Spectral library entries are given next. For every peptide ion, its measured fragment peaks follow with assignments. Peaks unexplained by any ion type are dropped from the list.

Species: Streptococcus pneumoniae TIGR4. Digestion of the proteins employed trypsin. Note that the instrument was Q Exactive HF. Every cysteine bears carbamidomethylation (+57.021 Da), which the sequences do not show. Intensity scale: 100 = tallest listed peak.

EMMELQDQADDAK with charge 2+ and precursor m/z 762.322
    147.113[14.3%] y(1)
    218.150[24.2%] y(2)
    233.094[49.2%] a(2)
    243.078[12.6%] b(2)-H2O
    261.090[100.0%] b(2)
    333.181[14.1%] y(3)
    448.205[11.6%] y(4)
    519.242[30.3%] y(5)
    647.303[20.4%] y(6)
    872.376[16.1%] y(8)-H2O
    873.352[22.6%] y(8)-NH3
Posterior probability: 99%

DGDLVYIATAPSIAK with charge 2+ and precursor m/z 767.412
    136.076[52.7%] imm(Y)
    147.112[5.4%] y(1)
    173.056[15.2%] b(2)
    201.124[5.4%] y(2)-NH3
    218.150[8.4%] y(2)
    270.070[5.3%] b(3)-H2O
    288.083[100.0%] b(3)
    331.234[5.5%] y(3)
    369.211[12.9%] internal-APSI
    373.173[18.7%] a(4)
    401.167[36.8%] b(4)
    500.236[12.4%] b(5)
    586.357[16.7%] y(6)
    687.398[19.6%] y(7)
    758.437[33.9%] y(8)
    871.526[21.8%] y(9)
    1034.586[35.4%] y(10)
Posterior probability: 99%

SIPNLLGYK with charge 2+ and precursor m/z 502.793
    70.066[24.6%] imm(P)
    84.082[8.0%] imm(K-NH3)
    86.097[27.9%] imm(L/I)
    129.102[13.4%] y(1)-H2O
    136.076[6.8%] imm(Y)
    147.113[11.7%] y(1)
    173.129[100.0%] a(2)
    201.123[8.1%] b(2)
    212.103[16.1%] internal-PN
    310.181[5.7%] y(2)
    325.188[20.7%] internal-IPN
    367.199[13.2%] y(3)
    402.736[11.4%] y(7) 2+
    480.280[8.5%] y(4)
    593.367[10.1%] y(5)
    707.406[10.8%] y(6)
    804.464[8.1%] y(7)
Posterior probability: 99%

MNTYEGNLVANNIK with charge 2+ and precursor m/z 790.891
    129.103[11.7%] y(1)-H2O
    130.087[11.4%] y(1)-NH3
    136.076[40.1%] imm(Y)
    147.113[16.2%] y(1)
    198.087[15.0%] internal-NT-H2O
    200.139[10.6%] internal-NL-CO
    216.098[29.8%] internal-NT
    228.133[10.2%] internal-NL
    237.123[48.3%] internal-TY-CO
    246.090[100.0%] b(2)
    260.195[16.2%] y(2)
    265.118[14.7%] internal-TY
    329.130[50.7%] b(3)-H2O
    330.115[15.4%] b(3)-NH3
    347.138[63.5%] b(3)
    357.211[8.8%] y(3)-NH3
    374.239[23.5%] y(3)
    413.214[14.0%] internal-ANNI
    471.250[19.3%] y(4)-NH3
    488.282[39.8%] y(4)
    542.291[9.9%] y(5)-NH3
    559.321[99.8%] y(5)
    658.391[48.8%] y(6)
    771.468[24.3%] y(7)
    925.512[10.8%] y(9)-NH3
    942.538[70.4%] y(9)
    1071.578[39.6%] y(10)
Posterior probability: 99%

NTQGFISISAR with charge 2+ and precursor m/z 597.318
    86.097[100.0%] imm(L/I)
    101.071[36.6%] imm(Q)
    120.081[16.3%] imm(F)
    158.092[9.8%] y(1)-NH3
    188.103[25.6%] a(2)
    198.087[19.3%] b(2)-H2O
    216.099[26.6%] b(2)
    316.159[6.8%] a(3)
    326.148[9.1%] b(3)-H2O
    333.186[16.4%] y(3)
    446.272[12.7%] y(4)
    480.768[12.0%] y(9)-H2O 2+
    533.303[60.1%] y(5)
    646.390[47.7%] y(6)
    793.454[22.8%] y(7)
    850.481[81.2%] y(8)
    961.509[9.1%] y(9)-NH3
    978.528[18.2%] y(9)
Posterior probability: 99%